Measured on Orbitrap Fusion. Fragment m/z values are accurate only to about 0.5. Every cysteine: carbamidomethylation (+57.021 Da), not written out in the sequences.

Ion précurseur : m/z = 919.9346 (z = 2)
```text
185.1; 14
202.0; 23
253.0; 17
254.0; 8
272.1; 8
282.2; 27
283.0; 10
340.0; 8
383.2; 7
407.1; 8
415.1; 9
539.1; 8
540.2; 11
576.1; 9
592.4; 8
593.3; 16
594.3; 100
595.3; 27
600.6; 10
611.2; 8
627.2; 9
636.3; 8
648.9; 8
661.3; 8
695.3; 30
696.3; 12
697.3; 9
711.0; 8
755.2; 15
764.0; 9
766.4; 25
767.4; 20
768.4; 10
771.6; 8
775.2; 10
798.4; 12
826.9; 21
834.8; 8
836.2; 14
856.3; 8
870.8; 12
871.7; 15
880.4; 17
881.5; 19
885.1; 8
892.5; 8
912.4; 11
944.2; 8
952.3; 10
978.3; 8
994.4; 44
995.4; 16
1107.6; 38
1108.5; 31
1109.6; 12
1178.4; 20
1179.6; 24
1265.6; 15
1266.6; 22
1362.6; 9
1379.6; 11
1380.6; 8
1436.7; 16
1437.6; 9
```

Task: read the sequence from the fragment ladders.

Given a precursor m/z of 919.9346 and a charge of 2+, the neutral mass equals 1837.855 Da.

From a start of water plus a proton (19.018), the y ions read from the C-terminal end:
y? 185.1: +166.1 = residues not identified by this step
y? 282.2: +97.1 = P
y? 383.2: +101.0 = T
y? 594.3: +211.1 = a mass that would fit N + P
y? 695.3: +101.0 = T
y? 766.4: +71.1 = A
y? 880.4: +114.0 = N
y? 994.4: +114.0 = N
y? 1107.6: +113.2 = L/I
y? 1178.4: +70.8 = A
y? 1265.6: +87.2 = S
y? 1379.6: +114.0 = N
y? 1436.7: +57.1 = G
The whole peptide (MH+) lies 402.2 above the last y ion, matching residues not identified by this step

Reading from the N-terminal end, the b series starts at a proton (1.007):
b2 202.0: +201.0 = a mass that would fit N + S
b? 661.3: +459.3 = residues not identified by this step

Between the cleavages of b 202.0 and y 1436.7, by the precursor mass: 201.2 = a mass that would fit N + S

From these steps alone: <201.0><201.2>GNSALNNAT<211.1>TP<166.1>. Mass does not tell L from I, so L stands for either.

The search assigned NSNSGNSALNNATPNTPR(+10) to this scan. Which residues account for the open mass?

201.0: NS, 201.075 by calculation
201.2: NS, 201.075 by calculation
211.1: PN, 211.096 by calculation
166.1: R(+10), 166.109 by calculation
Whole peptide: calculated 1837.854 Da, measured 1837.855.

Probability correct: 99%
Fragment annotation:
185.1 y1
282.2 y2
383.2 y3
594.3 y5
695.3 y6
766.4 y7
880.4 y8
994.4 y9
1107.6 y10
1178.4 y11
1265.6 y12
1379.6 y13
1436.7 y14
202.0 b2
661.3 b7
1362.6 y13-NH3
595.3 y5 isotope
696.3 y6 isotope
995.4 y9 isotope
1108.5 y10 isotope
1380.6 y13 isotope
1437.6 y14 isotope